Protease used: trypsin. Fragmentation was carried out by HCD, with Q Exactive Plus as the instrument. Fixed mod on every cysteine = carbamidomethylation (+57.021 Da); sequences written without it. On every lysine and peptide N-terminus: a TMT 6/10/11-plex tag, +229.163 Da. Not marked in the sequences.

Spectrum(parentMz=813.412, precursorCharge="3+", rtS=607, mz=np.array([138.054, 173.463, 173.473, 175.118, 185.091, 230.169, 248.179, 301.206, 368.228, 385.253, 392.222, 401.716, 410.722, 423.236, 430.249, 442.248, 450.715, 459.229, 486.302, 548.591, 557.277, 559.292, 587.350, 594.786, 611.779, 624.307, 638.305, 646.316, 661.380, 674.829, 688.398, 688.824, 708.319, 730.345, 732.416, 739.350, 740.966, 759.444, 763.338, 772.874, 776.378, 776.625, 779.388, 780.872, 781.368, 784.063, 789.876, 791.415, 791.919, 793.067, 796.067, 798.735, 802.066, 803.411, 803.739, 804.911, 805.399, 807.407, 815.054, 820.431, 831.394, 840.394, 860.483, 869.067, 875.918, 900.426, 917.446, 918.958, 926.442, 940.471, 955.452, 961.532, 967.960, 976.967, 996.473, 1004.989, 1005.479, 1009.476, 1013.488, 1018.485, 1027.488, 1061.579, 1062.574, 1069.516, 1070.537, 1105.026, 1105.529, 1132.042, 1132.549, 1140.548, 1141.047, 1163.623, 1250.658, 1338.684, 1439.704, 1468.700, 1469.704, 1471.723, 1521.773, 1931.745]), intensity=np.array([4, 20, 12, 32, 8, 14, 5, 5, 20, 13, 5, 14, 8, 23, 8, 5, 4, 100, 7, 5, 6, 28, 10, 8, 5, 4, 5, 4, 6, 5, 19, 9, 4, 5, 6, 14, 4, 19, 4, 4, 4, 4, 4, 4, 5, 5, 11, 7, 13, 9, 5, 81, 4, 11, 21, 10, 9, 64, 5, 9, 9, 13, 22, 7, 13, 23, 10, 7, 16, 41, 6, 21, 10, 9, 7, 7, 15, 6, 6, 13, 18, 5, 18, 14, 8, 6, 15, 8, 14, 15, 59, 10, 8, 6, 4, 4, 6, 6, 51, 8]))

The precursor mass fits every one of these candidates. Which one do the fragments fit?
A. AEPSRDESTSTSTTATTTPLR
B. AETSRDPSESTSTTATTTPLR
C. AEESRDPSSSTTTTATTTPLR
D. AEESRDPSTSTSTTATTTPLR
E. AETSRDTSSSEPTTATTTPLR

C (AEESRDPSSSTTTTATTTPLR).

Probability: 99%
Assigned peaks: 459.229 is b6++ | 807.407 is precursor-H2O+++ | 1521.773 is y15 | 940.471 is y18++ | 175.118 is y1 | 559.292 is b3 | 900.426 is b6-NH3 | 860.483 is y8 | 961.532 is y9 | 368.228 is y3-NH3 | 688.398 is y6 | 1027.488 is b18++ | 1062.574 is y10 | 926.442 is b16++ | 1069.516 is y20++ | 230.169 is whole tag | 739.350 is b12++ | 1132.549 is b20++ | 401.716 is b5++ | 840.394 is b14++ | 385.253 is y3 | 1018.485 is b18-H2O++ | 875.918 is b15++ | 789.876 is b13++ | 917.446 is b6 | 967.960 is b17-H2O++ | 587.350 is y5 | 1163.623 is y11 | 688.824 is b11++ | 976.967 is b17++ | 831.394 is b14-H2O++ | 594.786 is b9++ | 430.249 is b2 | 185.091 is internal PS | 1250.658 is y12 | 996.473 is y19-NH3++ | 486.302 is y4 | 1004.989 is y19++ | 301.206 is b1 | 781.368 is b13-NH3++ | 638.305 is b10++ | 730.345 is b12-H2O++ | 646.316 is b4 | 450.715 is b6-NH3++ | 780.872 is b13-H2O++